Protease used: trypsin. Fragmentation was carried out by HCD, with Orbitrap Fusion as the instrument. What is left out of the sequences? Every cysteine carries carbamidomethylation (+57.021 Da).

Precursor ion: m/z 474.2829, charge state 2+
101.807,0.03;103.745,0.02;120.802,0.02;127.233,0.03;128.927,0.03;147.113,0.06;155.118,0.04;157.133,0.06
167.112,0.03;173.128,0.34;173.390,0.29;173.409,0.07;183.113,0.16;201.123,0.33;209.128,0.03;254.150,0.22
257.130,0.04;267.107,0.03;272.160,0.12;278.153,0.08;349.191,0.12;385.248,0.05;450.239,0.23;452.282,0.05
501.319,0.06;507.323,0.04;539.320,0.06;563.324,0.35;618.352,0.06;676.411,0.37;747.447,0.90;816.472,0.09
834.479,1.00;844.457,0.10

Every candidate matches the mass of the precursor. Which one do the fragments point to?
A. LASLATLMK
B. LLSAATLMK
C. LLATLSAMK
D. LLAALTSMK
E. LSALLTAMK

Answer: E

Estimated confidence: high
Peaks accounted for: 147.11 [y1], 173.13 [a2], 183.11 [b2-18], 201.12 [b2], 254.15 [b3-18], 272.16 [b3], 278.15 [y2], 349.19 [y3], 385.25 [b4], 450.24 [y4], 563.32 [y5], 676.41 [y6], 747.45 [y7], 816.47 [y8-18], 834.48 [y8]